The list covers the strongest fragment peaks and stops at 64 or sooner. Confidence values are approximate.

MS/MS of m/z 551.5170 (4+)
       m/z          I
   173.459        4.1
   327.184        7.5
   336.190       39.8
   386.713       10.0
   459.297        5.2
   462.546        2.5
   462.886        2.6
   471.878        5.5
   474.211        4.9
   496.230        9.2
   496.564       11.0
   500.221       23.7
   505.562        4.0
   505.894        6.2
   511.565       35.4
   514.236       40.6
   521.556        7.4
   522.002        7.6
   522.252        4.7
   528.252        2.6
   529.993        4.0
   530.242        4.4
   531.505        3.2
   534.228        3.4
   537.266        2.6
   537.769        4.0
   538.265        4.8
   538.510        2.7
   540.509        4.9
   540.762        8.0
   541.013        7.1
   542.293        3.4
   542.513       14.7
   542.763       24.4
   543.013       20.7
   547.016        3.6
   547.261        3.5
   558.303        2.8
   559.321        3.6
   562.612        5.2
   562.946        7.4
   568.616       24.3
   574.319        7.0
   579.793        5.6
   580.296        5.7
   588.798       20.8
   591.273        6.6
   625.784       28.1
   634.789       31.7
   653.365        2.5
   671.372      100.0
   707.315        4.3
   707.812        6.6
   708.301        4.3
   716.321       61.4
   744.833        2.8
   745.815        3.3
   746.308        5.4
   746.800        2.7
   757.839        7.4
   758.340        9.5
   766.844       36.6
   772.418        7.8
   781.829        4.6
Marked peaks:
327.18 y6-H2O++
336.19 y6++
386.71 y7++
459.30 y4
500.22 b4
511.57 b14+++
514.24 b9++
547.02 precursor-H2O++++
547.26 precursor-NH3++++
568.62 y16+++
574.32 y5
579.79 y11-H2O++
580.30 y11-H2O++ isotope
588.80 y11++
591.27 b11++
625.78 b12-H2O++
634.79 b12++
653.37 y6-H2O
671.37 y6
707.32 b13-H2O++
707.81 b13-NH3++
716.32 b13++
757.84 b14-H2O++
758.34 b14-H2O++ isotope
766.84 b14++
772.42 y7
Proposed peptide: (+43.01)-GRQDAGRQDPGSYTPDSKPK
Estimated confidence: 35%
Competing matches: none in contention

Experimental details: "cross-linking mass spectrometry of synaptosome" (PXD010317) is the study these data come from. The sample originates from Mus musculus. Conditions of this sample: run type: fraction series; strain: C57BL/6; material: hippocampus; extract: synaptosome fraction; treatment: DSSO cross-linking; fraction: SCX fraction 17. The digestion used trypsin. Setup: LTQ Orbitrap Elite, CID.